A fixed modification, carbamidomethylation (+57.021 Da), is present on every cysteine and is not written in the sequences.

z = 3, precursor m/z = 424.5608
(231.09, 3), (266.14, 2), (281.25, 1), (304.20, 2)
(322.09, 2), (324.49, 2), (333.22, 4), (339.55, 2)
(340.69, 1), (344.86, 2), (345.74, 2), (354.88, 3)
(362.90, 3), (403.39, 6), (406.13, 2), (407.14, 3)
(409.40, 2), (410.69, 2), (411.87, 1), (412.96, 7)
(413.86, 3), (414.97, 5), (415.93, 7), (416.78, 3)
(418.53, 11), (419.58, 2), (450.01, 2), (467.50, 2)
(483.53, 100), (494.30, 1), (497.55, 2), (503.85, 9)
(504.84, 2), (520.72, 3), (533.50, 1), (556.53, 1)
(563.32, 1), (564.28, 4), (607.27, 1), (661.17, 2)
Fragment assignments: 322.09 -> y2, 450.01 -> y3, 564.28 -> y4, 333.22 -> y5^2, 503.85 -> y8^2, 418.53 -> parent-18^3
Peptide: KHPMLTNQFR - confident, 99%
Formula: C56H90N18O14S
Calculated monoisotopic mass: 1270.6605 Da
Precursor error: +0.1 ppm
Explained intensity: 15%

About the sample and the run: Protease for the digest: trypsin. The method of fragmentation was CID. MS2 resolution: low (0.5 m/z tolerance).